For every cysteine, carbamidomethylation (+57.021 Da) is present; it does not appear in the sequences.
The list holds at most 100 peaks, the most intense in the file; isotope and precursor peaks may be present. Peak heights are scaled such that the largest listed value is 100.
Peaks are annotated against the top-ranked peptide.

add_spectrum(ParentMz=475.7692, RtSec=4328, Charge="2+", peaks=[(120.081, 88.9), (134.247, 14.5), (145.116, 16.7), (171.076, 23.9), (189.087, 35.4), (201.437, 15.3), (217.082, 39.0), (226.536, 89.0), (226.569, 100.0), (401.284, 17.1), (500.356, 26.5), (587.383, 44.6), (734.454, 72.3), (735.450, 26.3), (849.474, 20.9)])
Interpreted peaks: 120.08 F immonium, 189.09 a2, 217.08 b2, 401.28 y3, 500.36 y4, 587.38 y5, 734.45 y6, 849.47 y7
ID: TDFSVLLR - almost certain
Modifications: none
Calculated mass: 949.5233 Da
Precursor mass error: +0.6 ppm
Protein: Phosphohydrolase (Ferpe_1640, H9UDV5)
Order not fixed by the main ion series: L6-R8

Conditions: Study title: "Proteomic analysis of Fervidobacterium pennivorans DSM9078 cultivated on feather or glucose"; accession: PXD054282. The biological material was derived from Fervidobacterium pennivorans DSM 9078. Experimental condition: strain: DSM 9078; genome: CP003260. Digest: trypsin. What were the spectra measured on? Orbitrap Exploris 480.